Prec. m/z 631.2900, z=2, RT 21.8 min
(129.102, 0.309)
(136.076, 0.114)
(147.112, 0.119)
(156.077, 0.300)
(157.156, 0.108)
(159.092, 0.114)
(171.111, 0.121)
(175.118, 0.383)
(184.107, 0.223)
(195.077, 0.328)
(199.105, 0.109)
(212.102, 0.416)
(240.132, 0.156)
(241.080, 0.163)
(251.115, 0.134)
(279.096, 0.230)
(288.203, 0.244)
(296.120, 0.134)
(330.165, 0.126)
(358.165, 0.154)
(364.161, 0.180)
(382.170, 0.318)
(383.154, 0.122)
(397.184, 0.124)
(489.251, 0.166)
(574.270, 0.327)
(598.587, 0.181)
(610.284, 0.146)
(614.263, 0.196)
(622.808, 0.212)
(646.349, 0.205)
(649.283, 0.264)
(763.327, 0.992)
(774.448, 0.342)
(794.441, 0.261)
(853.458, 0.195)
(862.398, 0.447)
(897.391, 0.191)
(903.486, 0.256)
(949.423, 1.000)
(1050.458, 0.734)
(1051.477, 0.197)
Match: NPTSVNC[+57.0215]WQR (confidence 0.99)
Elemental formula: C52H80N18O17S; Error: -1.2 ppm; Explained intensity: 49%; Bonds covered: 8 of 9; Taxon: Caenorhabditis elegans; Measured neutral mass: 1260.565 Da
Fragment ions:
mz,ion
175.12,y1 +R
489.25,y3 +WQ
649.28,y4 +C[+57.0215]
763.33,y5 +N
382.17,y5²⁺
862.40,y6 +V
949.42,y7 +S
574.27,y9²⁺ +PT
212.10,b2 +NP
195.08,b2-NH3
296.12,b3-NH3
383.15,b4-NH3
184.11,a2
171.11,int(PT-CO)
199.11,int(PT)
159.09,W immonium

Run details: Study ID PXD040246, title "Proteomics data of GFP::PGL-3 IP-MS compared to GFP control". The sample was sourced from Caenorhabditis elegans. Sample conditions: material: embryos; treatment: heat stress (26 °C); extract: GFP-Trap immunoprecipitation. Cleaved with trypsin. Mass spectrometer: Orbitrap Exploris 480. Fragmentation method: HCD.